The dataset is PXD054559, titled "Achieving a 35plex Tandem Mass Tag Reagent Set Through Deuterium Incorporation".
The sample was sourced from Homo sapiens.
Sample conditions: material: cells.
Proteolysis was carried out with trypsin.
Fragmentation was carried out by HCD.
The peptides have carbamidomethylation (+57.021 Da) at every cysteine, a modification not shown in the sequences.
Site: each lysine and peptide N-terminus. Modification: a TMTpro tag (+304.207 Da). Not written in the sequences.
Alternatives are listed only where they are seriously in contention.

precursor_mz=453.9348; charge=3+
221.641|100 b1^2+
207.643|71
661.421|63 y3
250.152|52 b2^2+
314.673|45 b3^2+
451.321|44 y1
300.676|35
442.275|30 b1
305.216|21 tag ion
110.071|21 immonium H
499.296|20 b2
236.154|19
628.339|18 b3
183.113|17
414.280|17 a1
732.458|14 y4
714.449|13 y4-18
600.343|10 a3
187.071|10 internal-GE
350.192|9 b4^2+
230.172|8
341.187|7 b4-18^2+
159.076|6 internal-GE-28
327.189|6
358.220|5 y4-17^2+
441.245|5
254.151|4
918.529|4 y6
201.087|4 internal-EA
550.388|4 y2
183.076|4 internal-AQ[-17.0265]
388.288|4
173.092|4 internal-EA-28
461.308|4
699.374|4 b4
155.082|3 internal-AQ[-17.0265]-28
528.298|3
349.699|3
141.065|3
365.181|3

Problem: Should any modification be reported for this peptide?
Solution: Yes, the peptide carries ammonia loss on Q5.

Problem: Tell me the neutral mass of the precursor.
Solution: First m/z − 1.00728, then × 3: 1358.783 Da.

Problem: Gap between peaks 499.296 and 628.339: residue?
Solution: That is a gap of 129.043, so it matches glutamate (E) (residue mass 129.043).

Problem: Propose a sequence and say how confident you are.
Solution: HGEAQ[-17.0265]VK
Probability: 90%

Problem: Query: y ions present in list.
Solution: y1, y2, y3, y4 and y6.

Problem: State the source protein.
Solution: Probable phosphoglycerate mutase 4 (PGAM4, Q8N0Y7), residues 107 to 113 (shared; other genes: 1).

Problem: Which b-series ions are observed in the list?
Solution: b1, b2, b3 and b4.